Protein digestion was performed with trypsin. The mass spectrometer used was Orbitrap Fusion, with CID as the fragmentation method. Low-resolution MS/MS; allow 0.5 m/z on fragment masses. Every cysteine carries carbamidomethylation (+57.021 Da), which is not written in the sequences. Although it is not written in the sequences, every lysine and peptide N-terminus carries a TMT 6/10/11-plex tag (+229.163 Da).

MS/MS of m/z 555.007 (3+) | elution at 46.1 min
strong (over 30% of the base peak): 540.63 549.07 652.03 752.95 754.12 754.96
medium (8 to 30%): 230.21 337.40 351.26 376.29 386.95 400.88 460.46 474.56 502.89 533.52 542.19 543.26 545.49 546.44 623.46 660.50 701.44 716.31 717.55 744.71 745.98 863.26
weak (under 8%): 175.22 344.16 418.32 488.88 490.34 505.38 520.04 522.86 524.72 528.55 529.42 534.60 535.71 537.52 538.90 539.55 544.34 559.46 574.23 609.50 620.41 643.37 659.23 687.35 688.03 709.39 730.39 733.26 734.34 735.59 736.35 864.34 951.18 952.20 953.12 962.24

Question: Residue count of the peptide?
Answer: It has 11 residues.

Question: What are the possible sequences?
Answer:
#1 NKVFGLQGVSR, 0.99

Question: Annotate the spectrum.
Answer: [(652.03, "b8^2+"), (549.07, "p-H2O^3+"), (701.44, "b2 or b9^2+"), (400.88, "b3^2+"), (474.56, "b4^2+"), (502.89, "b5^2+"), (744.71, "b10^2+"), (623.46, "b7^2+"), (351.26, "b2^2+"), (863.26, "y8"), (716.31, "y7"), (660.50, "y10^2+"), (559.46, "b6^2+"), (418.32, "y4"), (864.34, "y8 iso1"), (659.23, "y6"), (175.22, "y1")]